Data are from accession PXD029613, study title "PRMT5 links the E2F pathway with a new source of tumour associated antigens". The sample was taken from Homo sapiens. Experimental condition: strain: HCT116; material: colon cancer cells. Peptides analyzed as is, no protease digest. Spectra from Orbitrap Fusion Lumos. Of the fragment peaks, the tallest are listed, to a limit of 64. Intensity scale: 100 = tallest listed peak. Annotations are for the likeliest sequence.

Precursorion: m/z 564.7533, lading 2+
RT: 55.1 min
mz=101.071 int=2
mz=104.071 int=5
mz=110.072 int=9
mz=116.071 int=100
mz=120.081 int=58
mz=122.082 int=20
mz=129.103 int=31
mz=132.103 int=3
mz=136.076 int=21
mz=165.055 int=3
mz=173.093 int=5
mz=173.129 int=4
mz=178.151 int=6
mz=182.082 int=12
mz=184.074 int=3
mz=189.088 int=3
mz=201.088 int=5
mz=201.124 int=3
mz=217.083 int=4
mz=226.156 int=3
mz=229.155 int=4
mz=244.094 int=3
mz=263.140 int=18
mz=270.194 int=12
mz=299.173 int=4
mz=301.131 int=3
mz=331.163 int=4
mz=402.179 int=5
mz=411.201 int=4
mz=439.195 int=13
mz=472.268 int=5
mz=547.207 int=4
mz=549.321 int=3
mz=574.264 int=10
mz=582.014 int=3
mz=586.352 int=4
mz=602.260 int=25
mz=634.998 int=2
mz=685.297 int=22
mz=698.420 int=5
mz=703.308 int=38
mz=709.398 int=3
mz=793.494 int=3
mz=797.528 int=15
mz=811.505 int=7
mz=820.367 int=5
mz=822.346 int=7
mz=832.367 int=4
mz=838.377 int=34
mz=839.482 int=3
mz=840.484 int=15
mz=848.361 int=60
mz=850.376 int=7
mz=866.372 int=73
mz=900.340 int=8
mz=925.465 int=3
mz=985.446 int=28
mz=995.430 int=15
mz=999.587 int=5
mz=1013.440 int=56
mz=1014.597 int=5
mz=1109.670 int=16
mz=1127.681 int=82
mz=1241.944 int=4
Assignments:
y1 +P: 116.071
y2 +F: 263.140
b2 +AE: 201.088
b4 +TH: 439.195
b5 +Y: 602.260
b6 +T: 703.308
b7 +Y: 866.372
b8 +F: 1013.440
b6-H2O: 685.297
b7-H2O: 848.361
b8-H2O: 995.430
a2: 173.093
a4: 411.201
a5: 574.264
a7: 838.377
a8: 985.446
internal-HY: 301.131
internal-THY: 402.179
H immonium: 110.072
F immonium: 120.081
Y immonium: 136.076
Sequence: AETHYTYFP (prob. 99%)
Mass error: -0.3 ppm
Share of listed intensity explained: 63%
Bond coverage: 6 of 8
Species: Homo sapiens
Observed mass: 1127.492 Da
Stretches of unproven order: A1-E2, T3-H4